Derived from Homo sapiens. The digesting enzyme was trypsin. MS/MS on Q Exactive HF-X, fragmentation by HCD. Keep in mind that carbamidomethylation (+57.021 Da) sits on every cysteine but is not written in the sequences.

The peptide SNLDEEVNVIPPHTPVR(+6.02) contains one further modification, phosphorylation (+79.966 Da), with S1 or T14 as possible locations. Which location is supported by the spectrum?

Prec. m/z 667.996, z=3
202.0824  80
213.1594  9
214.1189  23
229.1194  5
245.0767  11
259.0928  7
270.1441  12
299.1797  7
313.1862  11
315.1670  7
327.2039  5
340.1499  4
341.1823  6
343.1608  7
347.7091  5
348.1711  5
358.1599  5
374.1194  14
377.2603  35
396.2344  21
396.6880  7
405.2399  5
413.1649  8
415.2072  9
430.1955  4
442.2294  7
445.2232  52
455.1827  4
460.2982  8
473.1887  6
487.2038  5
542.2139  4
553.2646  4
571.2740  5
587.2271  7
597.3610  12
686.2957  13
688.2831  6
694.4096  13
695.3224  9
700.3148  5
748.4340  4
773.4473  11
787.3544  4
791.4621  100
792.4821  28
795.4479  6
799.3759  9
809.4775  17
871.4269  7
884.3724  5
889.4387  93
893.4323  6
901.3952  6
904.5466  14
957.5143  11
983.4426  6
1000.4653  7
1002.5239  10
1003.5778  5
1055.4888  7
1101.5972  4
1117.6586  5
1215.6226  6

A modification at T14 accounts for b(2) at 202.0824, y(7) 2+ at 445.2232 and y(7) at 889.4387, whereas one at S1 does not. The peptide is SNLDEEVNVIPPHT(+79.97)PVR(+6.02); the site is T14.

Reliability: 0.99
Assigned peaks:
377.2603: y(3)
695.3224: y(5)
348.1711: y(5) 2+
889.4387: y(7)
445.2232: y(7) 2+
1002.5239: y(8)
1101.5972: y(9)
1215.6226: y(10)
202.0824: b(2)
315.1670: b(3)
430.1955: b(4)
688.2831: b(6)
787.3544: b(7)
901.3952: b(8)
1000.4653: b(9)
460.2982: y(4)-H3PO4
597.3610: y(5)-H3PO4
299.1797: y(5)-H3PO4 2+
694.4096: y(6)-H3PO4
347.7091: y(6)-H3PO4 2+
791.4621: y(7)-H3PO4
871.4269: y(7)-H2O
396.2344: y(7)-H3PO4 2+
904.5466: y(8)-H3PO4
1117.6586: y(10)-H3PO4
413.1649: b(4)-NH3
542.2139: b(5)-NH3
884.3724: b(8)-NH3
983.4426: b(9)-NH3
213.1594: int. VI
214.1189: int. VN
229.1194: int. LD
245.0767: int. DE
259.0928: int. EE
313.1862: int. VNV
327.2039: int. NVI
340.1499: int. LDE-H2O
343.1608: int. NLD
358.1599: int. LDE
374.1194: int. DEE
442.2294: int. EVNV
473.1887: int. DEEV
487.2038: int. LDEE